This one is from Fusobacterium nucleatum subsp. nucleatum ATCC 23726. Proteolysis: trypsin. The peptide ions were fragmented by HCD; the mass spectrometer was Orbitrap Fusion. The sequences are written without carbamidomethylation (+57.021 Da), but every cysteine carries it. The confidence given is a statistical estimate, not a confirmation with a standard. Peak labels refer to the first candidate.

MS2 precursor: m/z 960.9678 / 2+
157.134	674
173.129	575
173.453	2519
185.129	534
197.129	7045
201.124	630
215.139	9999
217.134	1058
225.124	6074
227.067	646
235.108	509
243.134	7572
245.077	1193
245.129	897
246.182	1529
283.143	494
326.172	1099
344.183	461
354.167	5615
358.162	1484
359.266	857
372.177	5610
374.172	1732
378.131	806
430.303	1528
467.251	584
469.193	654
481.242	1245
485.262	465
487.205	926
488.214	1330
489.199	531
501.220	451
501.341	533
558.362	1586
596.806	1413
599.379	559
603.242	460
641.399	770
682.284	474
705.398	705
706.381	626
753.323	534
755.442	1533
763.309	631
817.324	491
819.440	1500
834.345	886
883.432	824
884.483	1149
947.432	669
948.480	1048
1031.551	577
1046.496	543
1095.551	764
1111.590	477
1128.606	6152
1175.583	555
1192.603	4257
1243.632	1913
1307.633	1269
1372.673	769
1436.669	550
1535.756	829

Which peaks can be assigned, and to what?
246.182 [y(2) +VK]; 359.266 [y(3) +L]; 430.303 [y(4) +A]; 501.341 [y(5) +A]; 558.362 [y(6) +G]; 705.398 [y(7) +M[Oxidation]]; 819.440 [y(8) +N]; 948.480 [y(9) +E]; 1095.551 [y(10) +F]; 1192.603 [y(11) +P]; 596.806 [y(11)^2]; 1307.633 [y(12) +D]; 1436.669 [y(13) +E]; 243.134 [b(2) +EI]; 372.177 [b(3) +E]; 485.262 [b(4) +L]; 641.399 [y(7)-CH4SO]; 755.442 [y(8)-CH4SO]; 884.483 [y(9)-CH4SO]; 1031.551 [y(10)-CH4SO]; 1128.606 [y(11)-CH4SO]; 1175.583 [y(11)-NH3]; 1243.632 [y(12)-CH4SO]; 1372.673 [y(13)-CH4SO]; 225.124 [b(2)-H2O]; 354.167 [b(3)-H2O]; 467.251 [b(4)-H2O]; 215.139 [a(2)]; 344.183 [a(3)]; 157.134 [int AL-CO]; 185.129 [int AL]; 217.134 [int PF-CO]; 227.067 [int ED-H2O]; 245.077 [int ED]; 245.129 [int PF]; 358.162 [int LED]; 374.172 [int PFE]; 487.205 [int ELED]; 488.214 [int PFEN]; 489.199 [int EDPF]

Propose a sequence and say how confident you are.
EIELEDPFENM[Oxidation]GAALVK
Match confidence: confident, 99%

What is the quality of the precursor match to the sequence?
The m/z calculates to 960.9666, so the error is +1.2 ppm.

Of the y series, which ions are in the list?
y2, y3, y4, y5, y6, y7, y8, y9, y10, y11, y12 and y13.

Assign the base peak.
m/z 215.139 is due to a(2), that is, the first 2 residues (EI), charge 1+, minus CO.